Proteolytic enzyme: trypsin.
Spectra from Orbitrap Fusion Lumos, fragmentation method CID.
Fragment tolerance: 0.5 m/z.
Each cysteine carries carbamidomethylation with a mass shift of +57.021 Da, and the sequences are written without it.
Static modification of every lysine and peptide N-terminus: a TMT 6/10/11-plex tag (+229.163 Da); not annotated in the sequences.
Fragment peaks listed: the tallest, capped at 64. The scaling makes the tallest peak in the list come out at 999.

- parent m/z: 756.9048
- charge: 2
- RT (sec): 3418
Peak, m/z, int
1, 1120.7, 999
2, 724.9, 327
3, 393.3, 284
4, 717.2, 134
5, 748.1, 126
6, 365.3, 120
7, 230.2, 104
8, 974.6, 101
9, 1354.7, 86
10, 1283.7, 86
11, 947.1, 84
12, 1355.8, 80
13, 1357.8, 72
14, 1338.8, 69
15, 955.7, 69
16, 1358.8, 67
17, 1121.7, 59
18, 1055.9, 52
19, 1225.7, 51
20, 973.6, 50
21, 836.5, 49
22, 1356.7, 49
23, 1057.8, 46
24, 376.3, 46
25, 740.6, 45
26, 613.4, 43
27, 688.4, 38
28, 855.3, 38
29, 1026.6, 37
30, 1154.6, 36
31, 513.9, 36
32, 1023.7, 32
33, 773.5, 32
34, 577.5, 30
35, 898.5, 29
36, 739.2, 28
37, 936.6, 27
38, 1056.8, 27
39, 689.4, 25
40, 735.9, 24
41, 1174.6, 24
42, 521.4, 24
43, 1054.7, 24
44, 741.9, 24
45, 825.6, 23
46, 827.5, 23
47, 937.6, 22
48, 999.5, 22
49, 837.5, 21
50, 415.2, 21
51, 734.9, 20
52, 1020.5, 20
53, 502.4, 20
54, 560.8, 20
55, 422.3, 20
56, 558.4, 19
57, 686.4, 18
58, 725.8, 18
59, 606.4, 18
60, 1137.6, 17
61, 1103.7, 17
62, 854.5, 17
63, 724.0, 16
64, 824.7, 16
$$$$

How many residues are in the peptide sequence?
Residues: 11.

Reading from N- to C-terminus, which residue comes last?
Arginine (R)

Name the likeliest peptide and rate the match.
{"YPSYSQAQALR": "99%"}

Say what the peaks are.
mz,ion
558.4,y5
686.4,y6
773.5,y7
936.6,y8
1023.7,y9
1120.7,y10
393.3,b1
577.5,b3
740.6,b4
827.5,b5
955.7,b6
1026.6,b7
1154.6,b8
1225.7,b9
1338.8,b10
1103.7,y10-NH3
1137.6,b8-NH3
365.3,a1
748.1,p-H2O(2+)
1121.7,y10+i

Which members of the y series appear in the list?
y5, y6, y7, y8, y9 and y10.

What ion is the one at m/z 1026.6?
The ion b7 accounts for m/z 1026.6: the first 7 residues (YPSYSQA), charge 1+.

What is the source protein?
Bifunctional peptidase and (3S)-lysyl hydroxylase JMJD7 (JMJD7, P0C870), residues 250 to 260.

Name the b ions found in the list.
b1, b3, b4, b5, b6, b7, b8, b9 and b10.